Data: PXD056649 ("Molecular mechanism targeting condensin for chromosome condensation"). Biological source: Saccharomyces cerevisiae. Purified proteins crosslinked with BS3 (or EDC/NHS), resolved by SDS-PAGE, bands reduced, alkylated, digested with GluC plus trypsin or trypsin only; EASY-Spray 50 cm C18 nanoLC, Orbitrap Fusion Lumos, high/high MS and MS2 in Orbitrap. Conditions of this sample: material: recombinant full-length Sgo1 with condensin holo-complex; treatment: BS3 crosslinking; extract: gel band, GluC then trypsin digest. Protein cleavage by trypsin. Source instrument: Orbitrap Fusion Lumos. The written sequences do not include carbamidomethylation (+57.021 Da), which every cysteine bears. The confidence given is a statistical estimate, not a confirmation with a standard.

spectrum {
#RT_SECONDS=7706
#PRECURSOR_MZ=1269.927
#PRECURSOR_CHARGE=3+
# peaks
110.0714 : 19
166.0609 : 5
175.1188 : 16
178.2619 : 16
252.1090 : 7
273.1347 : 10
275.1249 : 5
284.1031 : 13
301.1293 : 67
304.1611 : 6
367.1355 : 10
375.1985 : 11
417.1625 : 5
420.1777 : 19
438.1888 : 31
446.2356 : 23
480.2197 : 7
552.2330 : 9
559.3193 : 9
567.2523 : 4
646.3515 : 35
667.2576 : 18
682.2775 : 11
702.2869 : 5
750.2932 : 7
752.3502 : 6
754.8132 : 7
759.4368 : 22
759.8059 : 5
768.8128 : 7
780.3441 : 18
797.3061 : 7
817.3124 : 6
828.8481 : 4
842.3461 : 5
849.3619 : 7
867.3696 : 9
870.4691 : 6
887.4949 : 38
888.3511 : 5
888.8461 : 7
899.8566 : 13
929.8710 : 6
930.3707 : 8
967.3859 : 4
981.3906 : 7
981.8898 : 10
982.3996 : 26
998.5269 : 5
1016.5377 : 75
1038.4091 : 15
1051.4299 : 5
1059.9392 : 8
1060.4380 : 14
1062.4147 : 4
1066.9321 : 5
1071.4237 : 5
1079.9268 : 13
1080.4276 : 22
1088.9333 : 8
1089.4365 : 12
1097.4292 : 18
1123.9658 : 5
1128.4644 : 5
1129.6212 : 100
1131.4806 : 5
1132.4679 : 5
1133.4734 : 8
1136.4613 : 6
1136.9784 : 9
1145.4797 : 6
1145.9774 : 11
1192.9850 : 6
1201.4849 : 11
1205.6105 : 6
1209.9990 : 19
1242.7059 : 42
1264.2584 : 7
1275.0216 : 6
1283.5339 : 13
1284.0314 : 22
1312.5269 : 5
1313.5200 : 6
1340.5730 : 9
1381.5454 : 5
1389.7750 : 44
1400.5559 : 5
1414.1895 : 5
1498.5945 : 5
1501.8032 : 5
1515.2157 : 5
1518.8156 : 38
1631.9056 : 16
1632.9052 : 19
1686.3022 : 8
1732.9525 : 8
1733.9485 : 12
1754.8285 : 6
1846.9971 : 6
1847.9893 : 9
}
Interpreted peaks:
y1+ +R 175.12
y2+ +E 304.16
y3+ +A 375.20
y4+ +A 446.24
y5+ +I 559.32
y6+ +S 646.35
y7+ +L 759.44
y8+ +Q 887.49
y9+ +E 1016.54
y10+ +I 1129.62
y11+ +I 1242.71
y12+ +F 1389.78
y13+ +E 1518.82
y14+ +L 1631.91
y15+ +T 1732.95
y16+ +N 1847.00
b2+ +YH 301.13
b3+ +H 438.19
b4+ +N 552.23
b5+ +D 667.26
b6+ +I 780.34
b7+ +S 867.37
b8+ +N[+0.9840] 982.40
b9+ +D 1097.43
b11+ +SQ 1312.53
b13++ +SH 768.81
b14++ +F 842.35
b15++ +D 899.86
b16++ +Y 981.39
b17++ +N 1038.41
b18++ +T 1088.93
b19++ +L 1145.48
b20++ +E 1210.00
b21++ +F 1283.53
y8-NH3+ 870.47
y9-H2O+ 998.53
y13-NH3+ 1501.80
b3-H2O+ 420.18
b7-H2O+ 849.36
b12-H2O+ 1381.55
b13-H2O++ 759.81
b18-H2O++ 1079.93
b18-NH3++ 1080.43
b19-H2O++ 1136.46
b20-NH3++ 1201.48
b21-NH3++ 1275.02
a2+ 273.13
a6+ 752.35
p-NH3+++ 1264.26
int HN 252.11
int HH 275.12
int HND 367.14
int HNDI 480.22
H immonium 110.07
b16++ 13C 981.89
b18++ 13C 1089.44
b19++ 13C 1145.98
b21++ 13C 1284.03
b11+ 13C 1313.52
y14+ 13C 1632.91
y15+ 13C 1733.95
y16+ 13C 1847.99
Match: YHHNDISN[+0.9840]DSQSHFDYNTLEFIIEQLSIAAER
Chance of being right: 98%
Modified residues: deamidation on N8
Formula: C167H243N45O58
Calculated monoisotopic mass: 3806.7449 Da
Bonds covered: 28 of 31
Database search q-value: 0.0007
Protein match: Condensin complex subunit 3 (YCG1, Q06680)
Neutral mass: 3806.759 Da